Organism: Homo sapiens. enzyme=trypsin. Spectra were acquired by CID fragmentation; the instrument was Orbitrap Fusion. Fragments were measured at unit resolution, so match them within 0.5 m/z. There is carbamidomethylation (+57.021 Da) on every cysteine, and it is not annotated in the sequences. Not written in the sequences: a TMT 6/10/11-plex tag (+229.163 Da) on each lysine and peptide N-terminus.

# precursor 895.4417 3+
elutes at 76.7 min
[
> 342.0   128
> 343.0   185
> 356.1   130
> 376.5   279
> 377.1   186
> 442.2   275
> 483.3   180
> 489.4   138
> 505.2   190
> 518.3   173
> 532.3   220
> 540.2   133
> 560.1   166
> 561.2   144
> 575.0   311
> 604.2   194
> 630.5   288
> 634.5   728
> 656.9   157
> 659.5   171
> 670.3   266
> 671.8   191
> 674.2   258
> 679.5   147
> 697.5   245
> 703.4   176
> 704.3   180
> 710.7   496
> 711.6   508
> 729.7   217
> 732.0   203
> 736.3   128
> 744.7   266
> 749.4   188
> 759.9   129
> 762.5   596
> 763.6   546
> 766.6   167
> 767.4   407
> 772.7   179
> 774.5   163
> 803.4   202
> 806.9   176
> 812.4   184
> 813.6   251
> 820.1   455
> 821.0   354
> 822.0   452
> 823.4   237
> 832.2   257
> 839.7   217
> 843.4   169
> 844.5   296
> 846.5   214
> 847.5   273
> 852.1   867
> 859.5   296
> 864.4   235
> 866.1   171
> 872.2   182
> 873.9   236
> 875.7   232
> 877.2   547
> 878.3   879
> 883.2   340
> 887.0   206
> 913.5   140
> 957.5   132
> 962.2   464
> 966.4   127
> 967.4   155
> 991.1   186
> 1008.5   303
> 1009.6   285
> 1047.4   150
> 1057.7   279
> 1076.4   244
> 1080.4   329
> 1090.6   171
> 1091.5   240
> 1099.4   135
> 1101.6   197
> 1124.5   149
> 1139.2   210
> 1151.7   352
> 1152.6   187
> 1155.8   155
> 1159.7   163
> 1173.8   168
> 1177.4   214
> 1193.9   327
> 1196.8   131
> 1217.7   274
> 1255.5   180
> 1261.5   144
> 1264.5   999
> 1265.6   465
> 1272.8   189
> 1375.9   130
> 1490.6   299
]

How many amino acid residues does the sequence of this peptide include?
18 residues.

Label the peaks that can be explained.
* 376.5 = y1
* 505.2 = y2
* 634.5 = y3
* 762.5 = y4
* 1008.5 = y6
* 710.7 = y9(2+)
* 767.4 = y10(2+)
* 832.2 = y11(2+)
* 1047.4 = y15(2+)
* 1151.7 = b8
* 1264.5 = b9
* 1490.6 = b11
* 962.2 = b14(2+)
* 1090.6 = b16(2+)
* 844.5 = y5-17
* 703.4 = b4-18
* 704.3 = b4-17
* 1152.6 = b8 isotope
* 1265.6 = b9 isotope

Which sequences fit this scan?
TFNEDEGELPEWFVQEEK
Estimated confidence: 0.99

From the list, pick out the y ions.
y1, y2, y3, y4, y6, y9, y10, y11 and y15.

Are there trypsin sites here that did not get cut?
No site was missed.